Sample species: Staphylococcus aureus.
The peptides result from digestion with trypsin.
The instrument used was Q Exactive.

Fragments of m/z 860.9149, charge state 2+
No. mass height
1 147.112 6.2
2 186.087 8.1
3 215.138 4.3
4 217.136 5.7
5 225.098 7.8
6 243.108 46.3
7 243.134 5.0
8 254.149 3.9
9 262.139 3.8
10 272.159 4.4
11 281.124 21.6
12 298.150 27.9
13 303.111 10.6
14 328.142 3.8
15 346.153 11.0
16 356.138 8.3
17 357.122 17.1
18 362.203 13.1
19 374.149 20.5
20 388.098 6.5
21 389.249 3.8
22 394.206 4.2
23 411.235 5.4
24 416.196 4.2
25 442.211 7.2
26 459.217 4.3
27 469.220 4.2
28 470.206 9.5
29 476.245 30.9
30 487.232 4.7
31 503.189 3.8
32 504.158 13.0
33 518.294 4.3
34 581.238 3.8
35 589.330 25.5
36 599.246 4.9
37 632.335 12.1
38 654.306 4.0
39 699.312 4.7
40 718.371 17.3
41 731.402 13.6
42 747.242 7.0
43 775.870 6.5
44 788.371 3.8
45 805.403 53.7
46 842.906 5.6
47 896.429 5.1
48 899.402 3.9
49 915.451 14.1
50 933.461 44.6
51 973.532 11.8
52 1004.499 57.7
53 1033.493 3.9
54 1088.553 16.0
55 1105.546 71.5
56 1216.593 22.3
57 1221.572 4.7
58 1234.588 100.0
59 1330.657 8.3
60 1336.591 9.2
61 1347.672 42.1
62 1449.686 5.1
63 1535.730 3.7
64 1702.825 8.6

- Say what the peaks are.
  147.112: y1, 362.203: y3, 476.245: y4, 589.330: y5, 718.371: y6, 805.403: y7, 933.461: y8, 1004.499: y9, 1105.546: y10, 1234.588: y11, 1347.672: y12, 1535.730: y14, 186.087: b2, 243.108: b3, 374.149: b4, 487.232: b5, 459.217: y4-NH3, 915.451: y8-H2O, 1330.657: y12-NH3, 225.098: b3-H2O, 356.138: b4-H2O, 357.122: b4-NH3, 469.220: b5-H2O, 470.206: b5-NH3, 599.246: b6-NH3, 699.312: b7-H2O, 346.153: a4, 215.138: internal IE-CO, 243.134: internal IE, 303.111: internal NGM, 416.196: internal NGMI

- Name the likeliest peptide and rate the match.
  - ANGMIETAQSEINSQK (98%)

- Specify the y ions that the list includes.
  y1, y3, y4, y5, y6, y7, y8, y9, y10, y11, y12 and y14.

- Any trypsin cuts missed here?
  The peptide contains none.

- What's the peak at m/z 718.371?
  m/z 718.371 = y6; the last 6 residues (EINSQK), charge 1+.